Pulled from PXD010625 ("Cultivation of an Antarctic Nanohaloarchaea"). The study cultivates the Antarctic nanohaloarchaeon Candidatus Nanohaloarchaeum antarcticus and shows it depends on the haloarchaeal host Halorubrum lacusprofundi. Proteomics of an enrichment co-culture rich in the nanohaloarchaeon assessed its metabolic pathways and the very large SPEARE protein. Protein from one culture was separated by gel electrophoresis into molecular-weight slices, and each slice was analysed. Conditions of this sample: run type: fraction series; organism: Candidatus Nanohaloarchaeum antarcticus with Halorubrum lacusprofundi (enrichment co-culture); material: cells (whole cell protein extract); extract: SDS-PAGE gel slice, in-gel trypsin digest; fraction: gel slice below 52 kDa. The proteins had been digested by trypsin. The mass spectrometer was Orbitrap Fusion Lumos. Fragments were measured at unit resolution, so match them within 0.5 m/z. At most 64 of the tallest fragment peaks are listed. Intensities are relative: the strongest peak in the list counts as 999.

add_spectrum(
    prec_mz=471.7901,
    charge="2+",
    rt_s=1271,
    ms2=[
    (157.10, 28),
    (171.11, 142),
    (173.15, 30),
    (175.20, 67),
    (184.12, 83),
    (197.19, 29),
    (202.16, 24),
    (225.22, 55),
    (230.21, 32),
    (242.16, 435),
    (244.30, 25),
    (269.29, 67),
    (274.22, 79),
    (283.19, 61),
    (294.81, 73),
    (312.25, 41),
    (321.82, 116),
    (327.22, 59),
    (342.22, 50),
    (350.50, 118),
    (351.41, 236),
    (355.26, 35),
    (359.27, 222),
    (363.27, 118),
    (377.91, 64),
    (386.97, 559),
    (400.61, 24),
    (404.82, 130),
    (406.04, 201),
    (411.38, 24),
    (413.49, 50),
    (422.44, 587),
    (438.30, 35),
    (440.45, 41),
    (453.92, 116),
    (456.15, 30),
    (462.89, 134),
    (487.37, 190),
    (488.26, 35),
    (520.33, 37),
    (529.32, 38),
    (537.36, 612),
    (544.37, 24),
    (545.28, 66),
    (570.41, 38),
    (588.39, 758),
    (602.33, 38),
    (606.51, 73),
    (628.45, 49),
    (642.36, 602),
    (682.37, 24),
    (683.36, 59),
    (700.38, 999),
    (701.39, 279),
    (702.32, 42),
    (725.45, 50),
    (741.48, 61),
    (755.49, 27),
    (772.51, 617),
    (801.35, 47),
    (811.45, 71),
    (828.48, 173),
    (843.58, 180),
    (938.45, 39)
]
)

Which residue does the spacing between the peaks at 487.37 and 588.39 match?
Measured gap 101.02 versus residue mass 101.05: a match to threonine (T).

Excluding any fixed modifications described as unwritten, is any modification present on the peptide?
The answer is no.

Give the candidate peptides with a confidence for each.
VAALTKPSR
Confidence: 0.99

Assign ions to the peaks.
y5 = 588.39, y7 = 772.51, y8++ = 422.44, y7++ = 386.97, b3 = 242.16, y6++ = 351.41, y3 = 359.27, y4 = 487.37, y8 = 843.58, b2 = 171.11, precursor-H2O++ = 462.89, y5++ = 294.81, y1 = 175.20, y6-H2O = 683.36, y5-H2O = 570.41, b5-H2O = 438.30, b4 = 355.26, y4 isotope = 488.26, y1-H2O = 157.10, y7-NH3 = 755.49

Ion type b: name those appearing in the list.
b2, b3 and b4.

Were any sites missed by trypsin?
Missed sites: 0.